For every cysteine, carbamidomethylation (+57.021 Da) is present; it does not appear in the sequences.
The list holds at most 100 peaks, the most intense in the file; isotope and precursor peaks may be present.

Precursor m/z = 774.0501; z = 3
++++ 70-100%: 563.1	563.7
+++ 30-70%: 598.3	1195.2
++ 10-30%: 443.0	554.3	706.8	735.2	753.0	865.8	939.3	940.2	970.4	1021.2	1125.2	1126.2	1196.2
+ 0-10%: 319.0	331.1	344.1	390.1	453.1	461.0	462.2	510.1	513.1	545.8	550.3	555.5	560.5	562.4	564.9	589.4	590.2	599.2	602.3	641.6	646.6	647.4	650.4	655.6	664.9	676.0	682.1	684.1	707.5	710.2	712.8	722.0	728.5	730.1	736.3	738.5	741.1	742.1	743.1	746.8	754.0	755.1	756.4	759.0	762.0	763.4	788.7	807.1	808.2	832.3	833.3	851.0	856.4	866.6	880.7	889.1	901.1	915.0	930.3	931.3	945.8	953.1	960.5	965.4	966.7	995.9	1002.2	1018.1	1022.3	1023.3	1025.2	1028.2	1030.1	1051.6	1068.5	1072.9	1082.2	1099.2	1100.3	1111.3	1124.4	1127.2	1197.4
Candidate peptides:
1) [Acetyl]-MLGVFNSSM[Oxidation]VAPPEELVAAGSR, 99%
Modified residues: acetylation on the N-terminus and oxidation on M9; Calculated mass: 2319.1239 Da; Mass error: +2.0 ppm; Backbone bonds with an ion: 7 of 21; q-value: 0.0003; Neutral mass: 2319.128 Da
Fragment annotation: y3 at 319.0, y5 at 461.0, y10 at 1028.2, y11 at 1125.2, y11^2 at 563.1, y17^2 at 865.8, y18^2 at 939.3, b4 at 443.0, b9 at 1025.2, b11 at 1195.2, y14-18^2 at 712.8, b11^2 or y12^2 at 598.3, b20-18^2 or b20-17^2 at 1021.2

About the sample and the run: enzyme=trypsin. Spectra were acquired by CID fragmentation. MS2 resolution: low (0.5 m/z tolerance).